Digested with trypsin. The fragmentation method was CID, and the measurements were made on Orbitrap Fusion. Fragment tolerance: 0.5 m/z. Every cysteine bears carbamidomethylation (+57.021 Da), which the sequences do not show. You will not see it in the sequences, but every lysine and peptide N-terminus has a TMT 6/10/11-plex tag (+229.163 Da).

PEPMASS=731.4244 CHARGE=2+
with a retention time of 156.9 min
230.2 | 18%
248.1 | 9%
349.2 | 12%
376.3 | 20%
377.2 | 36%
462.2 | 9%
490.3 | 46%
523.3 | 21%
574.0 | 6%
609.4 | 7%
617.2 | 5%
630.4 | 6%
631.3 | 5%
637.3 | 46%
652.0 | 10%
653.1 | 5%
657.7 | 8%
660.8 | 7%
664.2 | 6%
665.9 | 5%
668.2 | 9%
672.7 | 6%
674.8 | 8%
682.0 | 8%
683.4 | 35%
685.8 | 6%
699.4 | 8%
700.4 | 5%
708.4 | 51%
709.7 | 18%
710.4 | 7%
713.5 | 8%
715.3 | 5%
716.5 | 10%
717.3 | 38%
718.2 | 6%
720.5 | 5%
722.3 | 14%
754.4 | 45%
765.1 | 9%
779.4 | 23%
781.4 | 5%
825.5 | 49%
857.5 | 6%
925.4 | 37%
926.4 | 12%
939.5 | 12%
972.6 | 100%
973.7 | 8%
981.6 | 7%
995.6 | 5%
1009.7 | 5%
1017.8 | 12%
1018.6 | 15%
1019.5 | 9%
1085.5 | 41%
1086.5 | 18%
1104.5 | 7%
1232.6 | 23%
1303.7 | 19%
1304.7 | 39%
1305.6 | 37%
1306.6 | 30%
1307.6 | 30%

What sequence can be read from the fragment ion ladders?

Precursor at m/z 731.4244 and 2+, hence neutral mass 1460.834 Da.

y series (read from the C-terminus; start 19.018, water plus a proton):
y1 376.3: +357.3 = K(+229.16)
y2 523.3: +147.0 = F
y3 683.4: +160.1 = C(+57.02)
y4 754.4: +71.0 = A
y5 825.5: +71.1 = A
y6 972.6: +147.1 = F
y7 1085.5: +112.9 = L/I
Gap from the last y ion to MH+: 376.3 = F with the terminal +229.16

We read the b series from the N-terminus, starting from a proton (1.007):
b1 377.2: +376.2 = F with the terminal +229.16
b2 490.3: +113.1 = L/I
b3 637.3: +147.0 = F
b4 708.4: +71.1 = A
b5 779.4: +71.0 = A
b6 939.5: +160.1 = C(+57.02)
Mass difference, last b ion to MH+ minus H2O: 504.3 = a gap consistent with F + K(+229.16), or K(+229.16) + M(+15.99)

FLFAACFK, calculated mass 1460.826 Da, is the peptide that was matched. The steps do not tell L from I, so the letters chosen there are not shown by the ladders.

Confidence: almost certain
Peak annotations:
* 349.2 = a1
* 376.3 = y1
* 377.2 = b1
* 462.2 = a2
* 490.3 = b2
* 523.3 = y2
* 609.4 = a3
* 637.3 = b3
* 683.4 = y3
* 708.4 = b4
* 722.3 = prec-H2O++
* 754.4 = y4
* 779.4 = b5
* 825.5 = y5
* 939.5 = b6
* 972.6 = y6
* 973.7 = y6 13C
* 1085.5 = y7